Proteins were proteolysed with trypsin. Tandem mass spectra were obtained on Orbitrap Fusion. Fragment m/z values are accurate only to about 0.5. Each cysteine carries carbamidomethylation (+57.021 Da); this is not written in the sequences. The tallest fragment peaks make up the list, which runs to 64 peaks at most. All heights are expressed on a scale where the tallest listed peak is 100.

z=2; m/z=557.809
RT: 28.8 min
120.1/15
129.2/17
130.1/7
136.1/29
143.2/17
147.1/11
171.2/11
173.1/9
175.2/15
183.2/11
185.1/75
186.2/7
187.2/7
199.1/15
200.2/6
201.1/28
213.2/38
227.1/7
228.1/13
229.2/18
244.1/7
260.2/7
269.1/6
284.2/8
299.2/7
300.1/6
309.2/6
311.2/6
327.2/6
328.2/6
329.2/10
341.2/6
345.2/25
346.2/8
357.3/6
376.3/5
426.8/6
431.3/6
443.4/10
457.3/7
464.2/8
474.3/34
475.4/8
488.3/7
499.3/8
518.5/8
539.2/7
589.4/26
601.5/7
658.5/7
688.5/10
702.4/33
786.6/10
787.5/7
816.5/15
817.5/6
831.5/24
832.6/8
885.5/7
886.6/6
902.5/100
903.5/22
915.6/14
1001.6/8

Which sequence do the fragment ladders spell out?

The precursor sits at m/z 557.809 with charge 2+, so the neutral mass is 1113.603 Da.

Take water plus a proton (19.018) as the start and read the y series from the C-terminus:
y1 175.2: +156.2 = R
y(n) 474.3: +299.1 = maybe L/I + W; order not shown
y(n) 589.4: +115.1 = D
y(n) 702.4: +113.0 = L/I
y(n) 831.5: +129.1 = E
y(n) 902.5: +71.0 = A
y(n) 1001.6: +99.1 = V
Interval from the last y ion to the full peptide (MH+): 113.0 = L/I

Beginning at a proton (1.007), read the b ions from the N-terminus:
b2 213.2: +212.2 = maybe D + P, or L/I + V; order not shown
b3 284.2: +71.0 = A

These steps get as far as LVAELD[299.1 Da]R, leaving the gaps open. Leu and Ile weigh the same, so both are written L.

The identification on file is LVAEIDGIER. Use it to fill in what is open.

- GIE: calculated 299.148, observed 299.1
Peptide mass: 1113.603 Da (calculated).

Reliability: 99%
Assignments: [(175.2, "y1"), (185.1, "a2"), (213.2, "b2"), (284.2, "b3"), (457.3, "y4-NH3"), (474.3, "y4"), (475.4, "y4 iso1"), (589.4, "y5"), (702.4, "y6"), (831.5, "y7"), (832.6, "y7 iso1"), (885.5, "y8-NH3"), (902.5, "y8"), (903.5, "y8 iso1"), (1001.6, "y9")]